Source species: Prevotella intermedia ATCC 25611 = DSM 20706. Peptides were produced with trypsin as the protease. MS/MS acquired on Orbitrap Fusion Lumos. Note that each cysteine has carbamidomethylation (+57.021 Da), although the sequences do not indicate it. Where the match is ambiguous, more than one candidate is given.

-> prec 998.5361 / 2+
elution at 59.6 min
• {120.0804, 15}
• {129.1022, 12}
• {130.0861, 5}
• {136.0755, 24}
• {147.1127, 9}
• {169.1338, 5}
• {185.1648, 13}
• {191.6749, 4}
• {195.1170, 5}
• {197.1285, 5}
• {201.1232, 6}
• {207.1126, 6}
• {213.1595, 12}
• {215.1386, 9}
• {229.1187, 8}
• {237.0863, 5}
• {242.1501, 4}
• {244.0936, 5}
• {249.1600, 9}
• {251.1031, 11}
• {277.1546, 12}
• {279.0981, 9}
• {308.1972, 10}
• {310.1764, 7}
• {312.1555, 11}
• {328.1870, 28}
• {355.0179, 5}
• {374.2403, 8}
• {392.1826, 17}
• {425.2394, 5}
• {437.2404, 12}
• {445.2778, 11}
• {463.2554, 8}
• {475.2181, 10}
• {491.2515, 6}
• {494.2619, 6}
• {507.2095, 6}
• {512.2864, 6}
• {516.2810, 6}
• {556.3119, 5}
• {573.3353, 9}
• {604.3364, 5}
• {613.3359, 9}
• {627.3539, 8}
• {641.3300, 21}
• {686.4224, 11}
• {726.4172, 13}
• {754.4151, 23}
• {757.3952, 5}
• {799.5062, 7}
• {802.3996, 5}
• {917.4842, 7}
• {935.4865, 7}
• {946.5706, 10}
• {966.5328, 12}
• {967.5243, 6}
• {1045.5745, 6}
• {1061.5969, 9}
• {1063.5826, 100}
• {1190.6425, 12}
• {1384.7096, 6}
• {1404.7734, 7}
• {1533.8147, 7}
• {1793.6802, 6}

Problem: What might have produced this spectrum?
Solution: VLDYLDTIPPIEGFIYK [firm]

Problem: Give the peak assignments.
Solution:
- y1 +K, 147.1127
- y2 +Y, 310.1764
- y5 +GFI, 627.3539
- y8 +PIE, 966.5328
- y9 +P, 1063.5826
- b2 +VL, 213.1595
- b3 +D, 328.1870
- b4 +Y, 491.2515
- b5 +L, 604.3364
- y1-H2O, 129.1022
- y1-NH3, 130.0861
- y9-H2O, 1045.5745
- b7-H2O, 802.3996
- a2, 185.1648
- a4, 463.2554
- IPP internal, 308.1972
- LDY internal, 392.1826
- PPIE internal, 437.2404
- PPIEG internal, 494.2619
- DYLD internal, 507.2095
- PPIEGF internal, 641.3300
- F immonium, 120.0804
- Y immonium, 136.0755
Probably co-isolated: YADNETLEDFILQAGGLK (2+), giving y4 374.2403, y5 445.2778, y6 573.3353, y7 686.4224, y8 799.5062, y9 946.5706, y10 1061.5969, y11 1190.6425, y13 1404.7734, y14 1533.8147